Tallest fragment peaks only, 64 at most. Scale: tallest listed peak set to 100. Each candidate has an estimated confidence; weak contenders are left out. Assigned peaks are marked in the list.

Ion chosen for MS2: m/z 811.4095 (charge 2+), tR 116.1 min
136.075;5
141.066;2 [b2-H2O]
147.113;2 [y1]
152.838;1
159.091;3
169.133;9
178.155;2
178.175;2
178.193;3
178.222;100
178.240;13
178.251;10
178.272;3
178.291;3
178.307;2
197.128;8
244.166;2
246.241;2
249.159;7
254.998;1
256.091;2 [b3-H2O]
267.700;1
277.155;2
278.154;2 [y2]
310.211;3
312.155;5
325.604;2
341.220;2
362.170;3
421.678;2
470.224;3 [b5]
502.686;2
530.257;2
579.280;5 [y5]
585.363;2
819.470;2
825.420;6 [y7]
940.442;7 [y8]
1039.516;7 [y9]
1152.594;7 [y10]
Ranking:
1. GTDPVIVDFVSVDMK	99%
Modified residues: none; Elemental formula: C72H116N16O24S; Precursor mass error: -1.5 ppm; Matched intensity: 18%; Bond coverage: 7 of 14; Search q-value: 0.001

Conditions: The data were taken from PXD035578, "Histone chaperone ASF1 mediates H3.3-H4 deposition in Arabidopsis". Sample: Arabidopsis thaliana. The study asks whether the Arabidopsis histone chaperone ASF1 works with the HIRA (H3.3) or CAF-1 (H3.1) deposition pathway. Immunoprecipitation-mass spectrometry of tagged ASF1A and ASF1B from inflorescences identified interacting proteins, alongside genetic, chromatin and transcriptomic analyses of asf1 mutants. Sample conditions: strain: Col-0; method: IP-MS, 140 min gradient, Orbitrap. The proteins underwent trypsin digestion. Fragmented by HCD.